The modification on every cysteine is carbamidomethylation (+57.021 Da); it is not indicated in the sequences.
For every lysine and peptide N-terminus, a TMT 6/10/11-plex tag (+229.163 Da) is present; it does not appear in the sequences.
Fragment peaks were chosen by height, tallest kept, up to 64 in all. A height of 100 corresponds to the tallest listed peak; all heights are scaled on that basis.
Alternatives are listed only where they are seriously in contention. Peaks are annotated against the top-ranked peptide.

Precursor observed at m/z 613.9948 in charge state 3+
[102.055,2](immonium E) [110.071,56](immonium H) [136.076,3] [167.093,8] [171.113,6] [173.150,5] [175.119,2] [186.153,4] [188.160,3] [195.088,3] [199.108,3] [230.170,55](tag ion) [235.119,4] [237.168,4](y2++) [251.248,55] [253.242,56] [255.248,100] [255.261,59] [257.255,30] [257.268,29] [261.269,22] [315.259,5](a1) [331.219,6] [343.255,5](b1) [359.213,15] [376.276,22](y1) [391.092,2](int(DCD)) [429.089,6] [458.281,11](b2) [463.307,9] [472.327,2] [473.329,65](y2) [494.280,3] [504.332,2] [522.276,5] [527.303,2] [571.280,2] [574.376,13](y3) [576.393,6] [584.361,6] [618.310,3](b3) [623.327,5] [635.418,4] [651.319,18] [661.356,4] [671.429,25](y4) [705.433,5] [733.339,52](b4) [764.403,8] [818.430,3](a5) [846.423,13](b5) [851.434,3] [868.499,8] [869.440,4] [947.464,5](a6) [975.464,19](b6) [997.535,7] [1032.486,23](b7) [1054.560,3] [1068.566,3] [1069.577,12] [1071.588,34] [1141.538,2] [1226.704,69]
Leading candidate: IDCDLEGHPTPK, 0.99
Calculated monoisotopic mass: 1838.9602 Da | Bonds covered: 11 of 11 | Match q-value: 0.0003 | Taxon: Cyprinodon variegatus | Order not fixed by the main ion series: none

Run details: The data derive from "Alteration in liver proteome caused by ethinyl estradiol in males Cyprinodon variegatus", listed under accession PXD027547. Origin (species): Cyprinodon variegatus. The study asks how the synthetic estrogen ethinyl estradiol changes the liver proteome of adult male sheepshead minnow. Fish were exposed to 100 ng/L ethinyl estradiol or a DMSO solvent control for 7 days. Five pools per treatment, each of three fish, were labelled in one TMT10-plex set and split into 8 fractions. Recorded for this sample: run type: fraction series; material: liver; sex: male; TMT mix: 5 ethinyl estradiol 100 ng/L pools and 5 solvent control (DMSO) pools; time: 7 days exposure. Proteolysis was carried out with trypsin. MS instrument: LTQ Orbitrap Elite.